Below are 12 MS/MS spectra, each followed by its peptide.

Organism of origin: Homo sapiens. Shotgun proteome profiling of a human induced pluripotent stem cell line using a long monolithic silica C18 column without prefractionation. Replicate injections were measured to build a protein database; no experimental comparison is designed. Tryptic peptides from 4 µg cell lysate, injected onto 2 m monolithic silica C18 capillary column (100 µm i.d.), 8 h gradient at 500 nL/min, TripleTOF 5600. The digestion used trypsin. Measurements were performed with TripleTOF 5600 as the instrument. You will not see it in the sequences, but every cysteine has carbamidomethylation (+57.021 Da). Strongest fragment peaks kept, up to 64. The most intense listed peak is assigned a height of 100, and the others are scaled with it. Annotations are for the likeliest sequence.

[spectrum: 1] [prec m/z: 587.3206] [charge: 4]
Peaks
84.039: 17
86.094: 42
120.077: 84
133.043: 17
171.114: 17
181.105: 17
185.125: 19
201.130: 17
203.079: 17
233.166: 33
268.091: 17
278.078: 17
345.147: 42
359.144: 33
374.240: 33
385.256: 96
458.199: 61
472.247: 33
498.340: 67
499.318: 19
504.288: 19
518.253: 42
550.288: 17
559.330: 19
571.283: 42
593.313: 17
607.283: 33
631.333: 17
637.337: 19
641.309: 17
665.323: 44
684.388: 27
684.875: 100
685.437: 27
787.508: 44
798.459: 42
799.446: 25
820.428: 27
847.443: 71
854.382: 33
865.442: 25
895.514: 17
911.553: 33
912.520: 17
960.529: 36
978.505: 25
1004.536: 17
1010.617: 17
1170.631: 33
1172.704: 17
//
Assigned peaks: 385.256 y3, 498.340 y4, 798.459 y7, 1010.617 y9, 1170.631 y10, 684.875 y12++, 374.240 b3, 631.333 b5, 865.442 b7, 978.505 y17-NH3++, 847.443 b7-H2O, 960.529 b8-H2O, 233.166 a2, 86.094 Imm-L/I, 133.043 Imm-C(cam)
Matches:
1. LFLEQFSIPTCVLNGELPLR, probability 0.90
Calculated mass: 2345.2453 Da
Bonds covered: 9 of 19
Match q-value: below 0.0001
Organism: Homo sapiens

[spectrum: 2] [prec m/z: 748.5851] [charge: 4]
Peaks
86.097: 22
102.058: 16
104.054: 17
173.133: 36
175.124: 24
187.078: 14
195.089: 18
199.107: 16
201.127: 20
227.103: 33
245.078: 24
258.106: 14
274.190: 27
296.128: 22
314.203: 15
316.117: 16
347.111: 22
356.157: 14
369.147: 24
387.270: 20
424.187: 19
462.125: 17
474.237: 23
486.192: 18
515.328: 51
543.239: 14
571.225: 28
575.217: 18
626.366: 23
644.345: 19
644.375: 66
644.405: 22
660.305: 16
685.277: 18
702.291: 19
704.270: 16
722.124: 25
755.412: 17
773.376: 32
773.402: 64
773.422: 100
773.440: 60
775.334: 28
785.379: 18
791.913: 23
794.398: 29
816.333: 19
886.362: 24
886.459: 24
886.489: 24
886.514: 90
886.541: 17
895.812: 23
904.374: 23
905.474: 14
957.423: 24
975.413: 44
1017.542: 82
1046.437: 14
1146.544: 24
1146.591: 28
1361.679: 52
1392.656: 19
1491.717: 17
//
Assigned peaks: 274.190 y2, 387.270 y3, 515.328 y4, 644.375 y5, 773.422 y6, 886.489 y7, 1017.542 y8, 1146.591 y9, 1361.679 y11, 794.398 y13++, 201.127 b2, 314.203 b3, 474.237 b4, 660.305 b6, 775.334 b7, 904.374 b8, 975.413 b9, 1046.437 b10, 626.366 y5-H2O, 755.412 y6-H2O, 785.379 y13-H2O++, 886.362 b8-H2O, 199.107 internal PE-CO, 227.103 internal PE, 245.078 internal ED, 316.117 internal DEA, 86.097 Imm-L/I, 104.054 Imm-M
Matches:
1. SLLCGEDEAADENPESQEMLEEQLVR, probability 0.99
Calculated mass: 2990.3121 Da
Bonds covered: 18 of 25
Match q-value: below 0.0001
Organism: Homo sapiens

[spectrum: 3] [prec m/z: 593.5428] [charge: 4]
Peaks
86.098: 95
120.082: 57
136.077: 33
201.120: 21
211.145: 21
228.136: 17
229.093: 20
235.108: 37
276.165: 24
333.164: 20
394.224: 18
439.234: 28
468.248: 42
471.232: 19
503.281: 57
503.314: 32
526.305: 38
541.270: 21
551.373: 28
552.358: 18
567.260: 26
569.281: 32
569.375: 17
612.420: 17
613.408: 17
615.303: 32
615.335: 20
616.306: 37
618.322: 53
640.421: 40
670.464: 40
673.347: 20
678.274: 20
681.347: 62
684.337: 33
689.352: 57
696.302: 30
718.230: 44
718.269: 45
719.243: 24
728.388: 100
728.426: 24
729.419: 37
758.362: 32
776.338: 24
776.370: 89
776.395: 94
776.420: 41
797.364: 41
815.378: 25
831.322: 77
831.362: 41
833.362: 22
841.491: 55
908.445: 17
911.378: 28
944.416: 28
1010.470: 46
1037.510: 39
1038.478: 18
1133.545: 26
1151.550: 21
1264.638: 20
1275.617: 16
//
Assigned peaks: 276.165 y2, 618.322 y5, 689.352 y6, 776.395 y7, 1037.510 y9, 1151.550 y10, 1264.638 y11, 681.347 y12++, 235.108 b2, 567.260 b5, 696.302 b6, 911.378 b8, 1010.470 b9, 1133.545 y10-H2O, 439.234 internal PLNN, 86.098 Imm-L/I, 120.082 Imm-F, 136.077 Imm-Y
Matches:
1. YAFGQETNVPLNNFSADQVTR, probability 0.99
Calculated mass: 2370.1240 Da
Bonds covered: 12 of 20
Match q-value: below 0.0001
Organism: Homo sapiens

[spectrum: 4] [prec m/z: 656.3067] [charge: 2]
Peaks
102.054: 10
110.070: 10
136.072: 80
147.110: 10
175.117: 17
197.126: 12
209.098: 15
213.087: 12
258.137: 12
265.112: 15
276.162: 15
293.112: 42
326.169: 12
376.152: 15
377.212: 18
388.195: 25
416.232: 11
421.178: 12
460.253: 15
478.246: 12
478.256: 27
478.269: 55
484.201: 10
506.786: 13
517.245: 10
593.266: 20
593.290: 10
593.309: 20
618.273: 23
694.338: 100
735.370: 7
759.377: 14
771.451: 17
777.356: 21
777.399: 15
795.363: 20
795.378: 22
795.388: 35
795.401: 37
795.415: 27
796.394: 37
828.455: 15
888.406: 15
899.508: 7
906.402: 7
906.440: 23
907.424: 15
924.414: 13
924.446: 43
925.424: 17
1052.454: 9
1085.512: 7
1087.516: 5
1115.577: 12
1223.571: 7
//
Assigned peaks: 175.117 y1, 276.162 y2, 377.212 y3, 478.256 y4, 593.290 y5, 694.338 y6, 795.388 y7, 924.414 y8, 618.273 b5, 460.253 y4-H2O, 777.356 y7-H2O, 906.402 y8-H2O, 197.126 a2, 102.054 Imm-E
Matches:
1. (pyro)-QLYETTDTTTR, probability 0.99
Calculated mass: 1310.5990 Da
Bonds covered: 8 of 10
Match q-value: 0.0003
Organism: Homo sapiens

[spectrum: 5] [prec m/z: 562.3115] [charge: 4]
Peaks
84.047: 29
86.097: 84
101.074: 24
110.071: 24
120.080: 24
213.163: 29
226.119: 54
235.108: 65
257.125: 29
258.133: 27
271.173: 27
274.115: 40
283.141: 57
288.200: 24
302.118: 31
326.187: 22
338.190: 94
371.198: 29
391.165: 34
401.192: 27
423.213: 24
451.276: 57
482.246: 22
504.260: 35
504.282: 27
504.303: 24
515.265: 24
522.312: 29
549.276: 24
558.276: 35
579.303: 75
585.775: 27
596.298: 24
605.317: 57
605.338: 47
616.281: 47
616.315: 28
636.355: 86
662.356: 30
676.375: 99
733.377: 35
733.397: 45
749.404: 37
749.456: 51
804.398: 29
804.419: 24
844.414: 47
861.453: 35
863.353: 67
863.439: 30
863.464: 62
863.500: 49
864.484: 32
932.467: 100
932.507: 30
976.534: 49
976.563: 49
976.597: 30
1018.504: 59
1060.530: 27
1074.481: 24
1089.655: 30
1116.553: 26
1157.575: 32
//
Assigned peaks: 288.200 y2, 504.282 y4, 605.317 y5, 676.375 y6, 804.419 y7, 932.467 y9, 1060.530 y10, 1157.575 y11, 579.303 y11++, 749.404 y14++, 522.312 b5, 636.355 b6, 863.464 b8, 976.563 b9, 1089.655 b10, 271.173 y2-NH3, 257.125 internal QGA, 283.141 internal PQG, 86.097 Imm-L/I, 110.071 Imm-H
Matches:
1. TVHLANLNLLPQGAQATSELR, probability 0.99
Calculated mass: 2245.2179 Da
Bonds covered: 13 of 20
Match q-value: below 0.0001
Organism: Homo sapiens

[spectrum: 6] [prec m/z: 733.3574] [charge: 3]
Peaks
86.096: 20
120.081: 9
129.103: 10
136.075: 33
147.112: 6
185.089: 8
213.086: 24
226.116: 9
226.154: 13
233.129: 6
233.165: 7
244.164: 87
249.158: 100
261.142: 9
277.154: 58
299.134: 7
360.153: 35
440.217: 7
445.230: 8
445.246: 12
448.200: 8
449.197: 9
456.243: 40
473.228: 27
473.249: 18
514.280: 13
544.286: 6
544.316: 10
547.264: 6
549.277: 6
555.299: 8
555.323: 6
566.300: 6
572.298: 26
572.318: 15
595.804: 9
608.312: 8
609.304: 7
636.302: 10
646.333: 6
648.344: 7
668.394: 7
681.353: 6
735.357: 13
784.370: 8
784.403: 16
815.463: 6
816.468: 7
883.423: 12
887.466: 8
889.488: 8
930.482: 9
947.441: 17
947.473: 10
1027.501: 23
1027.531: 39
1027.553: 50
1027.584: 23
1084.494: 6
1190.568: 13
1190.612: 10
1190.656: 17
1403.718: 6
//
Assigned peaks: 147.112 y1, 244.164 y2, 473.228 y4, 889.488 b7, 445.246 b7++, 1190.656 b10, 129.103 y1-H2O, 226.154 y2-H2O, 86.096 Imm-L/I, 120.081 Imm-F
Matches:
1. KFCNLILGIMVEFCDNPK, probability 0.90
Calculated mass: 2197.0734 Da
Bonds covered: 5 of 17
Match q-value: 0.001
Organism: Homo sapiens

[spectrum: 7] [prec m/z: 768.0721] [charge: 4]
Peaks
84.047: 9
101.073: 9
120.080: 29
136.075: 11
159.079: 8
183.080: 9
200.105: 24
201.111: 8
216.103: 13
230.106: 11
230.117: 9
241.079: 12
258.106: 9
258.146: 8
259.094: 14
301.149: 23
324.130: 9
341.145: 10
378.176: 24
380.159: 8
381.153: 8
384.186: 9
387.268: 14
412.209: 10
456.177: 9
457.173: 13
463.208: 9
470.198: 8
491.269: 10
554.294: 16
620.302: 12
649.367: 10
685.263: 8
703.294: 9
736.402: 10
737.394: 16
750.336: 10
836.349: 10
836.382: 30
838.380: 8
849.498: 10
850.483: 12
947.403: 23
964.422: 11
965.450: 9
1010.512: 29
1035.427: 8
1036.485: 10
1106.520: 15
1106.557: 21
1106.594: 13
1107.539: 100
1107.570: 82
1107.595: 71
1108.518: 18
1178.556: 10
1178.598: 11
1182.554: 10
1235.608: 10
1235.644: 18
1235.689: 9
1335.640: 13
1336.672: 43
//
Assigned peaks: 378.176 y3, 491.269 y4, 620.302 y5, 836.382 y7, 964.422 y8, 1182.554 y10, 703.294 b7, 947.403 y8-NH3, 159.079 a2, 120.080 Imm-F, 136.075 Imm-Y
Matches:
1. EGTQASEGYFSQSQEEEFAQSEELCAK, probability 0.90
Calculated mass: 3068.2829 Da
Bonds covered: 7 of 26
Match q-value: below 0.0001
Organism: Homo sapiens

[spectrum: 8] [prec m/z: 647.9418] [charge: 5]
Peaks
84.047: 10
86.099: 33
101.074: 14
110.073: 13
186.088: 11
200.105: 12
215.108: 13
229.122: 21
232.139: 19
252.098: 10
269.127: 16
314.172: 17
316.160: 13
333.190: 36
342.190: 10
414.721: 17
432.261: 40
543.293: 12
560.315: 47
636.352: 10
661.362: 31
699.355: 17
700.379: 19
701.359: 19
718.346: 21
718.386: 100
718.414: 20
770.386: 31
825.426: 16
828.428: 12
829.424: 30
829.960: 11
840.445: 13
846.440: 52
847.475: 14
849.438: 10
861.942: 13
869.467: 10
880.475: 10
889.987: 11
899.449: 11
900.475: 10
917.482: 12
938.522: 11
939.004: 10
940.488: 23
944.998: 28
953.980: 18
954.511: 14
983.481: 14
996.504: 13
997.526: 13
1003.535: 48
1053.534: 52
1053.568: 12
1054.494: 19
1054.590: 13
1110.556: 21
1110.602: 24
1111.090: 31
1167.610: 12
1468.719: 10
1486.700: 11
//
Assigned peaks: 232.139 y2, 333.190 y3, 432.261 y4, 560.315 y5, 661.362 y6, 718.386 y7, 846.440 y8, 917.482 y9, 229.122 b2, 849.438 b8, 1053.534 b10, 880.475 b17++, 953.980 b18++, 1003.535 b19++, 1110.556 b21++, 316.160 y3-NH3, 543.293 y5-NH3, 700.379 y7-H2O, 701.359 y7-NH3, 828.428 y8-H2O, 829.424 y8-NH3, 414.721 y8-H2O++, 944.998 b18-H2O++, 186.088 internal AN, 200.105 internal AQ, 314.172 internal VVD, 86.099 Imm-L/I, 110.073 Imm-H
Matches:
1. IDLGVHVDGFIANVAHTFVVDVAQGTQVTGR, probability 0.99
Calculated mass: 3234.6786 Da
Bonds covered: 15 of 30
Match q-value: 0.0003
Organism: Homo sapiens

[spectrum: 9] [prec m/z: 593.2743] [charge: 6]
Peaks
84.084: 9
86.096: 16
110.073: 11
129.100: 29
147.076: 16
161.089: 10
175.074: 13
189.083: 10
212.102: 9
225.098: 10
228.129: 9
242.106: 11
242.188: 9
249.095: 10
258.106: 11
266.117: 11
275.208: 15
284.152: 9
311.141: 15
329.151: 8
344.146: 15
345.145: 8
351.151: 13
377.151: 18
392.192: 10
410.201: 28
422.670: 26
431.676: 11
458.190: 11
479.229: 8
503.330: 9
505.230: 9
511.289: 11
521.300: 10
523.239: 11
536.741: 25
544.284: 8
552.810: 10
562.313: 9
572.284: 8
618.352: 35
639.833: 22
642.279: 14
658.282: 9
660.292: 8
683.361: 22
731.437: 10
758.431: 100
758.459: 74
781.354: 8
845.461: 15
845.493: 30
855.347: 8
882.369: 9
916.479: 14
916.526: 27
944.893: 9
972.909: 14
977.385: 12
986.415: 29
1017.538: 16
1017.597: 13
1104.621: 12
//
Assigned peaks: 275.208 y2, 618.352 y5, 731.437 y6, 845.461 y7, 916.526 y8, 1017.538 y9, 639.833 y12++, 258.106 b2, 660.292 b5, 431.676 b7++, 944.893 b17++, 544.284 y10-NH3++, 377.151 b3-H2O, 189.083 b3-H2O++, 642.279 b5-H2O, 422.670 b7-H2O++, 986.415 b18-H2O++, 344.146 internal DLD, 458.190 internal NIDD, 86.096 Imm-L/I, 110.073 Imm-H
Matches:
1. EQHQHSDLDSNQTHSSGTVTSSSSTANIDDLKK, probability 0.90
Calculated mass: 3553.6153 Da
Bonds covered: 11 of 32
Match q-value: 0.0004
Organism: Homo sapiens

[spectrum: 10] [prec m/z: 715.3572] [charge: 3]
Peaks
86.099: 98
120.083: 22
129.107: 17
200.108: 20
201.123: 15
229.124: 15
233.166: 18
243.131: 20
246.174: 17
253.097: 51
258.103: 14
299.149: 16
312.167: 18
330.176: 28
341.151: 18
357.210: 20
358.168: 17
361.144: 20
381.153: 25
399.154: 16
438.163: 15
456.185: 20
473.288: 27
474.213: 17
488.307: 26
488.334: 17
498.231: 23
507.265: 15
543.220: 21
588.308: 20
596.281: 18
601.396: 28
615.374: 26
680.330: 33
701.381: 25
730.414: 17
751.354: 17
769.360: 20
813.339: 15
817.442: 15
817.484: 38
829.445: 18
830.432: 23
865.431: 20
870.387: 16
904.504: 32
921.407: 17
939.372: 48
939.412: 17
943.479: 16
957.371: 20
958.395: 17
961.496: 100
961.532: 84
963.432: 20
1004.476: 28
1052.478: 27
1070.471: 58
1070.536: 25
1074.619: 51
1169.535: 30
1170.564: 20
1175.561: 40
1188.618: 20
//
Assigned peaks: 488.307 y4, 601.396 y5, 904.504 y8, 961.532 y9, 1074.619 y10, 865.431 y17++, 358.168 b5, 813.339 b10, 1070.471 b13, 357.210 y3-H2O, 939.372 b12-H2O, 1052.478 b13-H2O, 330.176 a5, 399.154 internal PGED, 86.099 Imm-L/I
Matches:
1. GAAASGPGEDGSLLGSSEILEVK, probability 0.90
Calculated mass: 2143.0645 Da
Bonds covered: 8 of 22
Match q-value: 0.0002
Organism: Homo sapiens

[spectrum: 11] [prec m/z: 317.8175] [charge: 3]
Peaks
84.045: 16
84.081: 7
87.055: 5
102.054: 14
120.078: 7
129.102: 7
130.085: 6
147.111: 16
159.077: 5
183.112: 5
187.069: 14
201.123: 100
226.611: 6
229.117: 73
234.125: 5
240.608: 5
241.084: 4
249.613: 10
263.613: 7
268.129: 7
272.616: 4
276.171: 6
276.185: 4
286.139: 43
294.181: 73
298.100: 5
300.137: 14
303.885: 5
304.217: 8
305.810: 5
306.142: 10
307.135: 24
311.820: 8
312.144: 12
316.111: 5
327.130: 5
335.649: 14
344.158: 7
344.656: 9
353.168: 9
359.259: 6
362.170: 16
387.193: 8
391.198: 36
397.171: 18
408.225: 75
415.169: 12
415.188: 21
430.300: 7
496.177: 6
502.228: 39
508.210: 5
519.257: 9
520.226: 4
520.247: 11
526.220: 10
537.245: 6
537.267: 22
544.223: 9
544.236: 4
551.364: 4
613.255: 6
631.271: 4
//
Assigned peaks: 147.111 y1, 294.181 y2, 408.225 y3, 537.267 y4, 362.170 y6++, 229.117 b2, 286.139 b3, 415.188 b4, 544.223 b5, 129.102 y1-H2O, 130.085 y1-NH3, 276.171 y2-H2O, 391.198 y3-NH3, 519.257 y4-H2O, 520.247 y4-NH3, 353.168 y6-H2O++, 268.129 b3-H2O, 397.171 b4-H2O, 526.220 b5-H2O, 201.123 a2, 311.820 p-H2O+++, 312.144 p-NH3+++, 84.045 Imm-E-H2O, 84.081 Imm-K-NH3, 87.055 Imm-N, 102.054 Imm-E, 120.078 Imm-F
Matches:
1. DLGEENFK, probability 0.99
Calculated mass: 950.4345 Da
Bonds covered: 6 of 7
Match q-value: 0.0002
Organism: Homo sapiens

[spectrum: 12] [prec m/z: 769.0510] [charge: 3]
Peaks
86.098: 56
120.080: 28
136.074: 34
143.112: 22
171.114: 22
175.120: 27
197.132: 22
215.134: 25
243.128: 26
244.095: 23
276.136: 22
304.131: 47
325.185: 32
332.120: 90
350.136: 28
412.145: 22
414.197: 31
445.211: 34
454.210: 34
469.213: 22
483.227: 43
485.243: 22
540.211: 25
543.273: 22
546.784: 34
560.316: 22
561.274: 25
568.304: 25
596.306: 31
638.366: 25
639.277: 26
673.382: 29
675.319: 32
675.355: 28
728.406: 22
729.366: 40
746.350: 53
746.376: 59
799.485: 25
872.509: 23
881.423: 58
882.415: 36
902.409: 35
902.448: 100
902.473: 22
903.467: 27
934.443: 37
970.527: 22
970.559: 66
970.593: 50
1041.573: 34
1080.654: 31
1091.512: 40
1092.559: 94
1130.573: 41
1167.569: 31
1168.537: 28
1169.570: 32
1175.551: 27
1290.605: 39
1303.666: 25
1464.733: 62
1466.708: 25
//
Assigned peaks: 675.319 y6, 746.376 y7, 902.448 y9, 1130.573 y11, 171.114 b2, 934.443 b11, 1290.605 b14, 543.273 y5-H2O, 86.098 Imm-L/I, 120.080 Imm-F
Matches:
1. AVAGASAMFAGLQDLGVANGEDLK, probability 0.90
Calculated mass: 2304.1420 Da
Bonds covered: 7 of 23
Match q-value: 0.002
Organism: Homo sapiens